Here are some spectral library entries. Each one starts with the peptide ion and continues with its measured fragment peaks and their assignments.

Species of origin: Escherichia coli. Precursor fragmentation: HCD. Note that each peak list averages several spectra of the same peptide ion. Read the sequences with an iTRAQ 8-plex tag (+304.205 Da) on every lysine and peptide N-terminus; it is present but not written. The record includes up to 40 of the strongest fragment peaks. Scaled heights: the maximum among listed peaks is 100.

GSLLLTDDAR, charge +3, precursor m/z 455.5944
[101.072, 5]
[136.076, 9]
[143.100, 8]
[145.100, 9]
[147.109, 7]
[153.109, 12]
[158.081, 8]
[158.093, 13] "y1-NH3"
[163.098, 11]
[166.102, 19]
[175.120, 26] "y1"
[177.114, 6]
[190.126, 22]
[199.181, 7]
[201.183, 15]
[218.121, 27]
[219.192, 16]
[229.130, 9] "y2-NH3"
[246.157, 100] "y2"
[259.094, 10]
[289.159, 20]
[305.209, 8] "whole tag"
[332.109, 6] "internal-TDD"
[361.184, 20] "y3"
[362.231, 23] "b1"
[376.246, 6]
[421.269, 16] "a2"
[431.254, 31] "b2-H2O"
[449.265, 61] "b2"
[451.316, 24]
[476.211, 10] "y4"
[534.354, 21] "a3"
[544.339, 14] "b3-H2O"
[550.384, 10]
[562.349, 47] "b3"
[577.260, 35] "y5"
[672.334, 6] "y6-H2O"
[675.433, 19] "b4"
[690.344, 25] "y6"
[803.423, 6] "y7"
Match confidence: 99%